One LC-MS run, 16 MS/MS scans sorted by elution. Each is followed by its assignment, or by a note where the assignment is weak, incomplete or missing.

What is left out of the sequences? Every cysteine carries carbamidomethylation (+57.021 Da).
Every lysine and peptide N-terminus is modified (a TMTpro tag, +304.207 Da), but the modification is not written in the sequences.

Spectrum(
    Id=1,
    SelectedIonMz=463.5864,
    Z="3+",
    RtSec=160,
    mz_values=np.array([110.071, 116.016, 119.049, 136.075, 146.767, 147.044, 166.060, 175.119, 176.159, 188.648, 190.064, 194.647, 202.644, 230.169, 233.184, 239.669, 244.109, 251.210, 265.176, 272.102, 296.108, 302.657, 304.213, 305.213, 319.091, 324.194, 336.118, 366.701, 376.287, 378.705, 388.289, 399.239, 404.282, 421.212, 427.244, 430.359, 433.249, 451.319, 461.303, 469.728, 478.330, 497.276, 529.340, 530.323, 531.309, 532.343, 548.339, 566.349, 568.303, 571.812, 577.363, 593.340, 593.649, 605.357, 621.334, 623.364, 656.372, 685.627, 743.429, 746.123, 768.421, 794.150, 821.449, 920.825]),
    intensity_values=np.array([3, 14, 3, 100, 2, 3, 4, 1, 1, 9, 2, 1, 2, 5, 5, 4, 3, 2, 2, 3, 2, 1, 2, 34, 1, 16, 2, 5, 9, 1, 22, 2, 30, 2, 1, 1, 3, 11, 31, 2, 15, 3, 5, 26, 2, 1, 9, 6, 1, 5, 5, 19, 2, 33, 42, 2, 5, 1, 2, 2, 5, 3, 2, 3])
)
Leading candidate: not identified

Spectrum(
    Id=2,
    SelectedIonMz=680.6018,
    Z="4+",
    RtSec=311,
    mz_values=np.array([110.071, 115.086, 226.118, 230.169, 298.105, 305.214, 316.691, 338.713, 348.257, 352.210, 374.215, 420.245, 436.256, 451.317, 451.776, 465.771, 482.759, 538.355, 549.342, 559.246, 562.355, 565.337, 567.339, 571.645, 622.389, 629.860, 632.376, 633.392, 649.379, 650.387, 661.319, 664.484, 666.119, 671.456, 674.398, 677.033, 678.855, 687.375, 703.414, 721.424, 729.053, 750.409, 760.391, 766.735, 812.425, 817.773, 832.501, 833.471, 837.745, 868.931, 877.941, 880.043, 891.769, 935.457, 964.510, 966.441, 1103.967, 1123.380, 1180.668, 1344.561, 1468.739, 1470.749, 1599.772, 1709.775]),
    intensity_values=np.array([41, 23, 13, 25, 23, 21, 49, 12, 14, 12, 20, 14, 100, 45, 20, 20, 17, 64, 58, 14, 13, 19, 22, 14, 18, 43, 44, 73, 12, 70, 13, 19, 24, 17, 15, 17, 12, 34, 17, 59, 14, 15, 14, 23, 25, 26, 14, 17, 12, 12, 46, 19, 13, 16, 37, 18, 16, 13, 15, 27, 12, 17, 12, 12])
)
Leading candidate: MLTAQDMSYDEARNLHSK selected as M+1
Assignment confidence: 99%
Ion assignments: {"y1": 451.32, "y2": 538.36, "y5++": 451.78, "y7++": 565.34, "y8++": 629.86, "y8+++": 420.25, "y9++": 687.38, "y11++": 812.43, "y12++": 877.94, "y13++": 935.46, "b1": 436.26, "b2": 549.34, "b3": 650.39, "b4": 721.42, "b6": 964.51, "y9-NH3++": 678.86, "y10-NH3++": 760.39, "y12-H2O++": 868.93, "b3-H2O": 632.38, "b4-H2O": 703.41, "a3": 622.39, "H immonium": 110.07, "cleaved tag": 305.21}

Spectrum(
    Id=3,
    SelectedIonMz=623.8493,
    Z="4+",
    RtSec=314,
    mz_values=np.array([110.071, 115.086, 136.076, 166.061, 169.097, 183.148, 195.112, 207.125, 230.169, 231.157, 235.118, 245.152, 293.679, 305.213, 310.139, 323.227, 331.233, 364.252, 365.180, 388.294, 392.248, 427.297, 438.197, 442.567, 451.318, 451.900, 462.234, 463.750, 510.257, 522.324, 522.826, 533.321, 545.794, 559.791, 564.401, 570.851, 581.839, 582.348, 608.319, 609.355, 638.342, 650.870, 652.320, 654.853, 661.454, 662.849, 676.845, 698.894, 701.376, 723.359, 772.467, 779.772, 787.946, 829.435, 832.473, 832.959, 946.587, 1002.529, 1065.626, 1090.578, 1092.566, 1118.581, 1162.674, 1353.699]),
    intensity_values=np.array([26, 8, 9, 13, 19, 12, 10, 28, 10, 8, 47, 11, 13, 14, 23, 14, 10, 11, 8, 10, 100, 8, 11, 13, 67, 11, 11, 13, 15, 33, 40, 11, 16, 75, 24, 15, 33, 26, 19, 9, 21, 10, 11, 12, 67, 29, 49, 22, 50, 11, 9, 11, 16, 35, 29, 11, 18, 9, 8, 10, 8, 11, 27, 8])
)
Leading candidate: no reliable match

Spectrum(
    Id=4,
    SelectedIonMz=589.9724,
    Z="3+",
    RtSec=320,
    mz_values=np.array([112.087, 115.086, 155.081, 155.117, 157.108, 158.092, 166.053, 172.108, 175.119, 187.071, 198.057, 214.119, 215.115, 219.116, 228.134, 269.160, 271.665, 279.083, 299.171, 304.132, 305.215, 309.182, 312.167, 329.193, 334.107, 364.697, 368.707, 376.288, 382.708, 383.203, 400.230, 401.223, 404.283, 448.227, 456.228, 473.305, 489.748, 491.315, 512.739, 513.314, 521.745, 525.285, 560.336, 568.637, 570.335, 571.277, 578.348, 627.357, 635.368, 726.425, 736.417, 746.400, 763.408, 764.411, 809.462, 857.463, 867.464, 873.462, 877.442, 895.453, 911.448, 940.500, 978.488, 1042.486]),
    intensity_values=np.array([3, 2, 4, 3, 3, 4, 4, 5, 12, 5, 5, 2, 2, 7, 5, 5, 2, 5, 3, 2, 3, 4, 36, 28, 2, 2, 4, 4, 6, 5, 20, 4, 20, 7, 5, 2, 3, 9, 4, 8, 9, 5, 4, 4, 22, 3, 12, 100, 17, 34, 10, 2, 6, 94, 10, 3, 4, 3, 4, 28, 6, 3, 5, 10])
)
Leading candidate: VSSGEMM[+15.9949]VGGLAPGR
Assignment confidence: 75%
Could also be: VSSGEM[+15.9949]MVGGLAPGR - 20%
Ion assignments, taking the likeliest candidate: {"y1": 175.12, "y3": 329.19, "y4": 400.23, "y5": 513.31, "y6": 570.34, "y7": 627.36, "y8": 726.43, "y9": 873.46, "b1": 404.28, "b2": 491.32, "b3": 578.35, "b4": 635.37, "b5": 764.41, "b6": 895.45, "b7": 1042.49, "y1-H2O": 157.11, "y1-NH3": 158.09, "y2-NH3": 215.12, "y3-NH3": 312.17, "y4-NH3": 383.20, "y9-CH4SO": 809.46, "y10-CH4SO": 940.50, "b2-H2O": 473.31, "b3-H2O": 560.34, "b5-H2O": 746.40, "b6-H2O": 877.44, "b7-CH4SO": 978.49, "a1": 376.29, "a5": 736.42, "precursor-CH4SO+++": 568.64, "internal PG": 155.08, "internal GE": 187.07, "internal VGG": 214.12, "internal GGL": 228.13, "internal MM[+15.9949]": 279.08, "internal GGLA": 299.17, "internal M[+15.9949]VG": 304.13, "R-NH3 immonium": 112.09, "cleaved tag": 305.22}

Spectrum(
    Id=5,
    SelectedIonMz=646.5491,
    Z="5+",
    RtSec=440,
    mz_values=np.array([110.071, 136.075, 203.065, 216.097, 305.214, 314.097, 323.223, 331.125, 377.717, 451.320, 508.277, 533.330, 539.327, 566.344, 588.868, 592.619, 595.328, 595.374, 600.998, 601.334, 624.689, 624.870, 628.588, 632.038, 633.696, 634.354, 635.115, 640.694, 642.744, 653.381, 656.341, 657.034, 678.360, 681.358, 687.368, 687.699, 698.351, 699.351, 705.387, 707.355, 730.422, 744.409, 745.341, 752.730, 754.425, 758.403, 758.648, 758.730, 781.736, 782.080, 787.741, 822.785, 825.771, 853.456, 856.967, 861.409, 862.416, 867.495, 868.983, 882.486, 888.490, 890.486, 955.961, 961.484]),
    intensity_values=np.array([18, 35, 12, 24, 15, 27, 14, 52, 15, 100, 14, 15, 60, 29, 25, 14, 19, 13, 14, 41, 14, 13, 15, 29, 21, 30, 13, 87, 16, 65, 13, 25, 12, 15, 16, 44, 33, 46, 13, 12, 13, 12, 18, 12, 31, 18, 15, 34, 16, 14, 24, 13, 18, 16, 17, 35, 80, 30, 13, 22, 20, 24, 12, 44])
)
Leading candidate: KGEPGVEPGHFGVCVDSLTSDK selected as M+1
Assignment confidence: 98%
Ion assignments: {"y1": 451.32, "y2": 566.34, "y3": 653.38, "y4": 754.43, "y4++": 377.72, "y5": 867.50, "b5++": 539.33, "b6++": 588.87, "b9++": 730.42, "b12+++": 601.00, "b14+++": 687.37, "b16+++": 758.73, "b17+++": 787.74, "precursor-H2O^5": 642.74, "H immonium": 110.07, "cleaved tag": 305.21, "b12+++ isotope": 601.33, "b14+++ isotope": 687.70}

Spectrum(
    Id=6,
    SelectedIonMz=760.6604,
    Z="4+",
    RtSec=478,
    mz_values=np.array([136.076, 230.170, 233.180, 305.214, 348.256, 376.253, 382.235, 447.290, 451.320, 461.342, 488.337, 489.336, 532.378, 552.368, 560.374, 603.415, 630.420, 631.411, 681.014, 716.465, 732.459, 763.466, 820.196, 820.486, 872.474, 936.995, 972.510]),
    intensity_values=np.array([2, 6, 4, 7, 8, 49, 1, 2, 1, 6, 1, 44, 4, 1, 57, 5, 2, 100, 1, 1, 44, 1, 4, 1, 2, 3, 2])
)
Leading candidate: AAPRTFLR[+0.9840]PSPEDEAIYGPNTK
Assignment confidence: 15%
Could also be: AAPR[+0.9840]TFLRPSPEDEAIYGPNTK - 15%
Ion assignments, taking the likeliest candidate: {"y1": 451.32, "y2": 552.37, "y4": 763.47, "y4++": 382.24, "y5": 820.49, "b1": 376.25, "b2": 447.29, "b13++": 872.47, "b14++": 937.00, "b15++": 972.51, "a1": 348.26, "Y immonium": 136.08, "cleaved tag": 305.21}

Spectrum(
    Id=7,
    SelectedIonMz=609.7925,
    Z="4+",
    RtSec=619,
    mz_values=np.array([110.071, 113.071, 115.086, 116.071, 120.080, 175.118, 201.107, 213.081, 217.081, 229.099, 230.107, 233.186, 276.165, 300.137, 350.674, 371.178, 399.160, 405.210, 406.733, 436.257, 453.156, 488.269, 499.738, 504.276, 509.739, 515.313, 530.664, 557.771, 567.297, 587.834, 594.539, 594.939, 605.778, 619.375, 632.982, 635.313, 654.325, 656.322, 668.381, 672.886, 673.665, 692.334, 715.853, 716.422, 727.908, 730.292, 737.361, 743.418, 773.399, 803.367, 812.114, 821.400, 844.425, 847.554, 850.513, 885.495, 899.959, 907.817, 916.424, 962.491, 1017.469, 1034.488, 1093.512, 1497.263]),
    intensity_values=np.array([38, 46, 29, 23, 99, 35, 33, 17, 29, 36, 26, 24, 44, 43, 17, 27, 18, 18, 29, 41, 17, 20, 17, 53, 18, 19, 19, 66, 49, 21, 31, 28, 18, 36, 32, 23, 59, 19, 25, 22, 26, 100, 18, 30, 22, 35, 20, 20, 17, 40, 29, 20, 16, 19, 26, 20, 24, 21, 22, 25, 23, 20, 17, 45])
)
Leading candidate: MMSFDTRAPMAAQ[+0.9840]GMVETR selected as M+1
Assignment confidence: 60%
Could also be: MMSFDTRAPMAAQGMVETR selected as M+2 - 30%
Ion assignments, taking the likeliest candidate: {"y1": 175.12, "y2": 276.17, "y3": 405.21, "y4": 504.28, "y5": 635.31, "y6": 692.33, "b1": 436.26, "b2": 567.30, "b3": 654.33, "b5": 916.42, "b6": 1017.47, "y7-H2O": 803.37, "internal APM": 300.14, "F immonium": 120.08}

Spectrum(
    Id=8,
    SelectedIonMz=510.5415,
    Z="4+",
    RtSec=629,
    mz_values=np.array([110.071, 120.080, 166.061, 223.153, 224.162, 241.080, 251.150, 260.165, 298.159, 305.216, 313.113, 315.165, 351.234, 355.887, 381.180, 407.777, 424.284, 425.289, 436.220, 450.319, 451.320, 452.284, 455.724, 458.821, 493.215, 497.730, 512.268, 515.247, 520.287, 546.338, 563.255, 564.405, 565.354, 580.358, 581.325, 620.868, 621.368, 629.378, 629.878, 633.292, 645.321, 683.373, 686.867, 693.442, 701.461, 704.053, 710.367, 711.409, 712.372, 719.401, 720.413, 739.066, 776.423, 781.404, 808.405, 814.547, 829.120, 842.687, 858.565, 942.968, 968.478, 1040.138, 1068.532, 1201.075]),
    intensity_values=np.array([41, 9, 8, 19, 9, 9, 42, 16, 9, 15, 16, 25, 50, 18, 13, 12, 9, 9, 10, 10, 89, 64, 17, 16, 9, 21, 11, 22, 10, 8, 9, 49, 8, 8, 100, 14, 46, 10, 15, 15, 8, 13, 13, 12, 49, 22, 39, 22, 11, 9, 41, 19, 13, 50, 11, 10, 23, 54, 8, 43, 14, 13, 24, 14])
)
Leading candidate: FEEAENSLLHLK selected as M+1
Assignment confidence: 99%
Ion assignments: {"y1": 451.32, "y2": 564.41, "y3": 701.46, "y3++": 351.23, "y4": 814.55, "y4++": 407.78, "y8++": 629.38, "b1": 452.28, "b2": 581.33, "b3": 710.37, "b4": 781.40, "y8-NH3++": 620.87, "y10-H2O++": 720.41, "a1": 424.28, "internal LH-CO": 223.15, "internal LH": 251.15, "internal NSL": 315.17, "H immonium": 110.07, "F immonium": 120.08, "cleaved tag": 305.22, "y8-NH3++ isotope": 621.37, "y8++ isotope": 629.88}

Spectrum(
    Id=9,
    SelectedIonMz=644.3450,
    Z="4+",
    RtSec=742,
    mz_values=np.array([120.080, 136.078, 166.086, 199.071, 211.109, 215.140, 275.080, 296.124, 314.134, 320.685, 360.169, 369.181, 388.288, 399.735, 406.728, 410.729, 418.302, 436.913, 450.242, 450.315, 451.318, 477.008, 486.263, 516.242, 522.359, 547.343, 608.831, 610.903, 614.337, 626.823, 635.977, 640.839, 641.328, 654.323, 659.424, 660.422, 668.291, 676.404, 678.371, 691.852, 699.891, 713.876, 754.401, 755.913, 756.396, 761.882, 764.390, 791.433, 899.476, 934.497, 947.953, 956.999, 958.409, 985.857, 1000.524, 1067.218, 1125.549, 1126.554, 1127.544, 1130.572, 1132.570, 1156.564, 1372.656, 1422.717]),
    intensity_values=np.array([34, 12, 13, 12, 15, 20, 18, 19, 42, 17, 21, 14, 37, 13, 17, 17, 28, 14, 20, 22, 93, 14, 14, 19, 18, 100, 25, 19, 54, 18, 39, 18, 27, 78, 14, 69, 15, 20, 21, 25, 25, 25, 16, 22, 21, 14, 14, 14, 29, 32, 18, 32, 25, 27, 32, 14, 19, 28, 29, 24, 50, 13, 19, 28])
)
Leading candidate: LEICNLTPDTLTSDT[-18.0106]YK
Assignment confidence: 40%
Could also be: LEICNLTPDTLTSD[-18.0106]TYK - 25%; LEICNLTPDTLTS[-18.0106]DTYK - 20%
Ion assignments, taking the likeliest candidate: {"y1": 451.32, "y4++": 406.73, "y5": 899.48, "y5++": 450.24, "y6": 1000.52, "y10++": 713.88, "y11++": 764.39, "b1": 418.30, "b2": 547.34, "b3": 660.42, "b5": 934.50, "internal TPD-H2O": 296.12, "internal TPD": 314.13, "Y immonium": 136.08}

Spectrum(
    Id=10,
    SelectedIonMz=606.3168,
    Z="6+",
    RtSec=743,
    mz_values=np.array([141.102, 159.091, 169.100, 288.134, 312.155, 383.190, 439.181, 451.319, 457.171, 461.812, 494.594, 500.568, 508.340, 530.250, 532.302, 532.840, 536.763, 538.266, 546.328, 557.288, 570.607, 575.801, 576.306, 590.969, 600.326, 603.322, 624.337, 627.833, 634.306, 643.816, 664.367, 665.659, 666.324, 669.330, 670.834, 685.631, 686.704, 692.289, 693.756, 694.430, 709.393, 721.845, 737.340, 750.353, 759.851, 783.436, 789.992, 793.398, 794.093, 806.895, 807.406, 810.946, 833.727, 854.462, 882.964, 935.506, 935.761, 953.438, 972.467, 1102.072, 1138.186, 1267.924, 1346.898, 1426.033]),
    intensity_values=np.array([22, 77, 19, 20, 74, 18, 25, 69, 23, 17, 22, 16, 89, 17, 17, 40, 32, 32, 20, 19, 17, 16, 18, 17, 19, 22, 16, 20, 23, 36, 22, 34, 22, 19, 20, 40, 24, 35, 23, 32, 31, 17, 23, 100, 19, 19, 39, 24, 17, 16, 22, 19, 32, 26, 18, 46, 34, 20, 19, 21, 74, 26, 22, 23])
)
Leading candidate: ESGGHHYVN[+0.9840]MTLPVDAVISVAPEETWGK
Assignment confidence: 40%
Could also be: ESGGHHYVNMTLPVDAVISVAPEETWGK selected as M+1 - 25%
Ion assignments, taking the likeliest candidate: {"y1": 451.32, "y2": 508.34, "y3": 694.43, "y7++": 575.80, "b7++": 536.76, "b9++": 643.82, "b11++": 759.85, "precursor-H2O^6": 603.32, "internal PVD": 312.16, "internal PVDA": 383.19, "W immonium": 159.09, "y7++ isotope": 576.31}

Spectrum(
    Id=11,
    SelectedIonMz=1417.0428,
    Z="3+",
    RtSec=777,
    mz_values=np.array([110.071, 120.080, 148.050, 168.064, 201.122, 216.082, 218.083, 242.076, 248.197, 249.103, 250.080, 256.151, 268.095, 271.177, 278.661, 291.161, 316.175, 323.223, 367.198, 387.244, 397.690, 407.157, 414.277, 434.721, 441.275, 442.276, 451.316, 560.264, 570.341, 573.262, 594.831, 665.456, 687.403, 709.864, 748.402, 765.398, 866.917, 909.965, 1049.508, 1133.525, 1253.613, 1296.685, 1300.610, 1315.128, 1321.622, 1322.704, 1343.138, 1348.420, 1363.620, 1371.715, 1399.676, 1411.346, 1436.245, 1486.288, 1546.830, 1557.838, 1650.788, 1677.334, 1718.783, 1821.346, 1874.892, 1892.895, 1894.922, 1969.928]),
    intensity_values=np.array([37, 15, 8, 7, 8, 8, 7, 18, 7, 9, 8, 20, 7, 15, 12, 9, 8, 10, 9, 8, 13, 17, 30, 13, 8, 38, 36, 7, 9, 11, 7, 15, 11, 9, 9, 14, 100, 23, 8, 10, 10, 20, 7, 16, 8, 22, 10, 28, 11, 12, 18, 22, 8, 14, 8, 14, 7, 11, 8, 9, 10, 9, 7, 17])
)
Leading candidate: HQYYNQEWTLWDRFEVQGLQPNGEEMTLK selected as M+1
Assignment confidence: 80%
Ion assignments: {"y1": 451.32, "y3": 665.46, "y9": 1322.70, "b1": 442.28, "b2": 570.34, "b3++": 367.20, "b18++": 1343.14, "b19++": 1399.68, "y11-NH3": 1546.83, "y28-H2O++": 1894.92, "b10-NH3": 1650.79, "a1": 414.28, "H immonium": 110.07, "F immonium": 120.08}

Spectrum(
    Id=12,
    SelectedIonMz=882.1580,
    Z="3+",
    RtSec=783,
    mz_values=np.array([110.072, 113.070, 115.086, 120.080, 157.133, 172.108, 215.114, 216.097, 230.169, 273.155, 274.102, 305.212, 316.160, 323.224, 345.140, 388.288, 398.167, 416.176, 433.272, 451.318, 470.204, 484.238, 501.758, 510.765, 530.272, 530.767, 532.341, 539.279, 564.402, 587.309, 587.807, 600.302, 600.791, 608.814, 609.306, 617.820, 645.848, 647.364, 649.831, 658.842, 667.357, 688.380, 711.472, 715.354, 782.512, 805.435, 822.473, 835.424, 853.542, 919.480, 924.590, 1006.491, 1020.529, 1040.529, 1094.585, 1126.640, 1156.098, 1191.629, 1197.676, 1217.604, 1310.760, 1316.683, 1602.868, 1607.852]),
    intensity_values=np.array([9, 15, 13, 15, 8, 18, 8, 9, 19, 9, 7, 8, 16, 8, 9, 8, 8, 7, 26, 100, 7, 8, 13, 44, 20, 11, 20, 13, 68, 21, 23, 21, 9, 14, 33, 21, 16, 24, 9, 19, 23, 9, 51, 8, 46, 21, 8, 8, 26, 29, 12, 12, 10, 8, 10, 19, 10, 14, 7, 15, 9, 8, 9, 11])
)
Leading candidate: QVDTGN[+0.9840]TGRVLASDAAAFLK selected as M+1
Assignment confidence: 90%
Ion assignments: {"y1": 451.32, "y2": 564.40, "y3": 711.47, "y4": 782.51, "y5": 853.54, "y6": 924.59, "y8": 1126.64, "y9": 1197.68, "y10": 1310.76, "b1": 433.27, "b2": 532.34, "b3": 647.36, "b5": 805.44, "b9++": 617.82, "b10++": 667.36, "b18++": 1040.53, "b9-NH3": 1217.60, "b9-H2O++": 608.81, "b9-NH3++": 609.31, "b10-NH3": 1316.68, "b10-NH3++": 658.84, "internal DTG": 274.10, "internal ASDA": 345.14, "F immonium": 120.08, "cleaved tag": 305.21}

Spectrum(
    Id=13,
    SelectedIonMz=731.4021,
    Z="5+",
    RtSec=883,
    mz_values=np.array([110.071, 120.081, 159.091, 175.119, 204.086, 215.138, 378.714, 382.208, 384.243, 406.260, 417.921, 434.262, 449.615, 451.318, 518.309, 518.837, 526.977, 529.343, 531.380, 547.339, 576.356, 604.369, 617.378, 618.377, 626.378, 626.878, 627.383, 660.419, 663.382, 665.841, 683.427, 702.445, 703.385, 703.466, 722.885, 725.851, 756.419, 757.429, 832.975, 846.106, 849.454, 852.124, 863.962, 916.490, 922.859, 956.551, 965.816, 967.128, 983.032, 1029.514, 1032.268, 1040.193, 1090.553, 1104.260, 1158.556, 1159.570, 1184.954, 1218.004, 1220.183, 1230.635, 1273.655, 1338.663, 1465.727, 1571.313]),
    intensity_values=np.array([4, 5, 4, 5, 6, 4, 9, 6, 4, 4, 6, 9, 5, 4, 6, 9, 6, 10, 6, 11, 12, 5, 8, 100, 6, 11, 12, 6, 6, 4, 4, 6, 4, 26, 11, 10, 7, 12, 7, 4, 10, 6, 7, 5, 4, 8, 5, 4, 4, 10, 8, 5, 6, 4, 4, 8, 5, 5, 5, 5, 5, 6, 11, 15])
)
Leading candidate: KADLNTITESSAALQNLIEGSEPILEER selected as M+3
Assignment confidence: 60%
Ion assignments: {"y1": 175.12, "y6": 756.42, "y6++": 378.71, "y9": 1029.51, "y10": 1158.56, "b4++": 518.84, "b6++": 626.38, "b6-H2O++": 617.38, "b10-NH3++": 832.98, "b6++ isotope": 626.88, "b6++ 2nd isotope": 627.38, "y6 isotope": 757.43}

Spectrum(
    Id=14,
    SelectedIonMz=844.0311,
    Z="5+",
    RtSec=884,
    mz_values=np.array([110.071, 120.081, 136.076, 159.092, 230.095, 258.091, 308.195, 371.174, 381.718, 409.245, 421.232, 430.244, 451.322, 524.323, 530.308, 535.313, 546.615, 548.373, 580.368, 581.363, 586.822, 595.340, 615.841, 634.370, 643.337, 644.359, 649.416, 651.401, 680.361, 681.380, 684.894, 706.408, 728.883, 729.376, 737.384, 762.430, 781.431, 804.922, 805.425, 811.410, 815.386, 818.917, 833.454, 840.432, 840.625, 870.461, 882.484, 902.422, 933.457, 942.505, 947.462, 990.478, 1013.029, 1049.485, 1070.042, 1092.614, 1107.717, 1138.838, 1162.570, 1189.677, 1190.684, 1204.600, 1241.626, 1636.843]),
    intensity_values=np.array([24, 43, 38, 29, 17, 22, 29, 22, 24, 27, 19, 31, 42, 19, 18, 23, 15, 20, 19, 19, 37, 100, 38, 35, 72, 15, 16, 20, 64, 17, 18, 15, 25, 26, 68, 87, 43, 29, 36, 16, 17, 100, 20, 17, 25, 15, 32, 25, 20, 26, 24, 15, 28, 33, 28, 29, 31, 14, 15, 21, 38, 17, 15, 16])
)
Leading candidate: YLHLLDGNENYPCLVDADGDVISFPPITNSEK selected as M+2
Assignment confidence: 90%
Ion assignments: {"y1": 451.32, "y2": 580.37, "y4": 781.43, "y5": 882.48, "y7": 1092.61, "y8": 1189.68, "y8++": 595.34, "b2": 581.36, "b6++": 530.31, "b8++": 615.84, "b9++": 680.36, "b10++": 737.38, "b11": 1636.84, "b11++": 818.92, "b13++": 947.46, "y8-NH3++": 586.82, "b10-NH3++": 728.88, "internal PC-CO": 230.10, "internal PC": 258.09, "internal PPI": 308.20, "internal PCL": 371.17, "internal PPIT": 409.25, "H immonium": 110.07, "F immonium": 120.08, "Y immonium": 136.08, "y8 isotope": 1190.68}

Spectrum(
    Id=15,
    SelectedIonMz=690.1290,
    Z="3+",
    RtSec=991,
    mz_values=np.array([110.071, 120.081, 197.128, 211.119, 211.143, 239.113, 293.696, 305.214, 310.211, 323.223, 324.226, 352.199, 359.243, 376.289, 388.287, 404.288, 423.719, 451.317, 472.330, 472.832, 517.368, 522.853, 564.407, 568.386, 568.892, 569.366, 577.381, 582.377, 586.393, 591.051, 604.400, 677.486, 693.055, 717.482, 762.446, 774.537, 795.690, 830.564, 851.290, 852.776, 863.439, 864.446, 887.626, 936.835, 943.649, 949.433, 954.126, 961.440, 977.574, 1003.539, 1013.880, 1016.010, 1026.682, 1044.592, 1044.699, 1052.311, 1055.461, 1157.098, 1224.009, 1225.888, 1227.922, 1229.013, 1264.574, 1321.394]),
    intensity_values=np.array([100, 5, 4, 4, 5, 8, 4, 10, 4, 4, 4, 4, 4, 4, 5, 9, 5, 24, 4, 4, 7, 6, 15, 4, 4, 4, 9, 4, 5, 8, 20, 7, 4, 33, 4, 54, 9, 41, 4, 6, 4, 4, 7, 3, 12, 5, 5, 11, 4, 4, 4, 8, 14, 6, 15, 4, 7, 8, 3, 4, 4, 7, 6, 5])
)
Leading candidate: VISLLLTHLPLLK
Assignment confidence: 99%
Ion assignments: {"y1": 451.32, "y2": 564.41, "y3": 677.49, "y4": 774.54, "y5": 887.63, "b1": 404.29, "b2": 517.37, "b3": 604.40, "b4": 717.48, "b5": 830.56, "b6": 943.65, "b7": 1044.70, "b3-H2O": 586.39, "b7-H2O": 1026.68, "b8-H2O++": 582.38, "a1": 376.29, "internal TH-CO": 211.12, "internal LP": 211.14, "internal TH": 239.11, "internal LPL": 324.23, "internal LTH": 352.20, "H immonium": 110.07, "cleaved tag": 305.21}

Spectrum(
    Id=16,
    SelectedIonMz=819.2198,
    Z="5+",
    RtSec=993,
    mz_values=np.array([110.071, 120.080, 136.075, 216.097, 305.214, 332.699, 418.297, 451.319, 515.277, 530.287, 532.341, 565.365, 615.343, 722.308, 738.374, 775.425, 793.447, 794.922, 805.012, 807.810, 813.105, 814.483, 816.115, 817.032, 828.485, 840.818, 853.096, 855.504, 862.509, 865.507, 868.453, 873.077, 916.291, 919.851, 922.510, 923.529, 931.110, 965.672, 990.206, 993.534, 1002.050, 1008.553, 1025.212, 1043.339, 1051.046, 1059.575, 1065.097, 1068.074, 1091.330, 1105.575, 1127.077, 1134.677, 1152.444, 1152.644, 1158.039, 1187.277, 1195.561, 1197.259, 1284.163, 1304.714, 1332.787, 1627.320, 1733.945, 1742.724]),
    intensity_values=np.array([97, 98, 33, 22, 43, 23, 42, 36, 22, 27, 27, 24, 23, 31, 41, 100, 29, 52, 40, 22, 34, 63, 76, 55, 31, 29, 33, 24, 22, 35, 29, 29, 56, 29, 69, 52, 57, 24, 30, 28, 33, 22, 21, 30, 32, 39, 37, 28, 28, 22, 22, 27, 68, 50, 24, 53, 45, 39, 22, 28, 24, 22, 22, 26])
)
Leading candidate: INDQFAGYSQQDSQELLLFLMDGLHEDLNK selected as M+2
Assignment confidence: 90%
Ion assignments: {"y1": 451.32, "y2": 565.37, "y6": 1059.58, "y6++": 530.29, "y8++": 615.34, "y10++": 738.37, "y11++": 794.92, "y12++": 868.45, "b1": 418.30, "b2": 532.34, "b4": 775.43, "b6": 993.53, "H immonium": 110.07, "F immonium": 120.08, "Y immonium": 136.08, "cleaved tag": 305.21}

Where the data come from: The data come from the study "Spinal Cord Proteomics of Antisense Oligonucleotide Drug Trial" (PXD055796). The sample originates from Homo sapiens. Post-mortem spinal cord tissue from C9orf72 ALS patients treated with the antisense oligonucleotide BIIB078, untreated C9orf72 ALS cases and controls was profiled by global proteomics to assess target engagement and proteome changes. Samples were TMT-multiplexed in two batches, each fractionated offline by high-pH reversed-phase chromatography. Proteolysis: trypsin. For these measurements the instrument was Orbitrap Astral and fragmentation was done by HCD.